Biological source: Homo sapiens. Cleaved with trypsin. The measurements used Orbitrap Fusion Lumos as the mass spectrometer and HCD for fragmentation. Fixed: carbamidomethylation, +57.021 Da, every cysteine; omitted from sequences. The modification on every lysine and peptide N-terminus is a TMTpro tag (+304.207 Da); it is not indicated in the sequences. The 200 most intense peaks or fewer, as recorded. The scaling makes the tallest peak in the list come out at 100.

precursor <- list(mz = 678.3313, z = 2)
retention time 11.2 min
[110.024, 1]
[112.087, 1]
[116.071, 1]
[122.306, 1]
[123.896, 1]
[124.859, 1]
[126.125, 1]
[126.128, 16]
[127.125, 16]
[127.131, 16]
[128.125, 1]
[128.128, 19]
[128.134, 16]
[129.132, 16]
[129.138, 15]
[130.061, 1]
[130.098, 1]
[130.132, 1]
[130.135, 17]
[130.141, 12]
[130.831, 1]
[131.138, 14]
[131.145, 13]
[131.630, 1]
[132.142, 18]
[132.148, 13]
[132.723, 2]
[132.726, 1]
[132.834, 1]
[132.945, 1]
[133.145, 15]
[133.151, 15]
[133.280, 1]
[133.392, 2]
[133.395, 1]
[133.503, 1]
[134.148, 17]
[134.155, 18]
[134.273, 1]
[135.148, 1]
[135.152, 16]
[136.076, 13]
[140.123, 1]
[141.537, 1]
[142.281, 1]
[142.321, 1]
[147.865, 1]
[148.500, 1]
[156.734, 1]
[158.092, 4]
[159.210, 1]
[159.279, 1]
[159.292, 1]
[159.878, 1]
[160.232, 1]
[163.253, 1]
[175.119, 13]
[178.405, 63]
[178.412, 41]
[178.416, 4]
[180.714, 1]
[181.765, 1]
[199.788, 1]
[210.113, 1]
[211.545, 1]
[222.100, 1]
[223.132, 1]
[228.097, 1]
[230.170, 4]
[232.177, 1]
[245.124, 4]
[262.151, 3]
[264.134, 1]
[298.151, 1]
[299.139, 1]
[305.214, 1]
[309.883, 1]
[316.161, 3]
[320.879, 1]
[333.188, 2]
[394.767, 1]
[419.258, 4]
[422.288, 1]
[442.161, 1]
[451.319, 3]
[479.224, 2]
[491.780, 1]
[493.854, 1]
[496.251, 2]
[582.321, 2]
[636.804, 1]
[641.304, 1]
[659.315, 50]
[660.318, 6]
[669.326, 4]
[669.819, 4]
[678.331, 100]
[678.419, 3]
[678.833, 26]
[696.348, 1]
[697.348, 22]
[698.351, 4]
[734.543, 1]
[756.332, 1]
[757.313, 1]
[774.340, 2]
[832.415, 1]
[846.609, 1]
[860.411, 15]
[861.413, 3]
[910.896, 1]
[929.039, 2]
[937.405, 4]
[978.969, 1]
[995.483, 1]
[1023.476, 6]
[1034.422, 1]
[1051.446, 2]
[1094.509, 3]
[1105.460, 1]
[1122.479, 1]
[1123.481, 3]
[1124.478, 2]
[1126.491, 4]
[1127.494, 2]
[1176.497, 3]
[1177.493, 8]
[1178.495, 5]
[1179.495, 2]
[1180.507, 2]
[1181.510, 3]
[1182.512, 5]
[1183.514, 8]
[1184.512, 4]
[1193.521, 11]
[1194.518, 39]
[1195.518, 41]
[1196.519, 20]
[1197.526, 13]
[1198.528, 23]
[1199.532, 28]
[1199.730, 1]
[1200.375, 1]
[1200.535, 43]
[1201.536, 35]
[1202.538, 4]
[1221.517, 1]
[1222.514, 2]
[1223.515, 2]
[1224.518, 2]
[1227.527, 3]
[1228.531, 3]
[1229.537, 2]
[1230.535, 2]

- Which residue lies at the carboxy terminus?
  Arginine, i.e. R.

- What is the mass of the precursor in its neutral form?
  1354.648 Da, calculated as (m/z − 1.00728) × 2.

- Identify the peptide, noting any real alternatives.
  1. NYDYYASR - 99%

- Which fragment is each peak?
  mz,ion
678.33,prec++
659.32,y5
678.83,prec++ isotope
697.35,b3
128.13,tag reporter
132.14,tag reporter
134.16,tag reporter
130.14,tag reporter
134.15,tag reporter
128.13,tag reporter
126.13,tag reporter
135.15,tag reporter
127.13,tag reporter
129.13,tag reporter
127.13,tag reporter
133.15,tag reporter
129.14,tag reporter
133.15,tag reporter
860.41,b4
131.14,tag reporter
136.08,imm(Y)
132.15,tag reporter
131.15,tag reporter
175.12,y1
130.14,tag reporter
1023.48,b5
660.32,y5 isotope
937.41,y7
669.82,prec-NH3++
245.12,y2-NH3
669.33,prec-H2O++
419.26,b1
158.09,y1-NH3
698.35,b3 isotope
1094.51,b6
316.16,y3-NH3
262.15,y2
861.41,b4 isotope
582.32,b2
496.25,y4
333.19,y3
774.34,y6
479.22,y4-NH3
832.42,a4
756.33,y6-H2O
128.13,tag reporter
442.16,internal-YDY
995.48,a5
126.13,tag reporter
641.30,y5-H2O
305.21,intact tag
757.31,y6-NH3
135.15,tag reporter
130.13,tag reporter
112.09,imm(R-NH3)

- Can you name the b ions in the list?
  b1, b2, b3, b4, b5 and b6.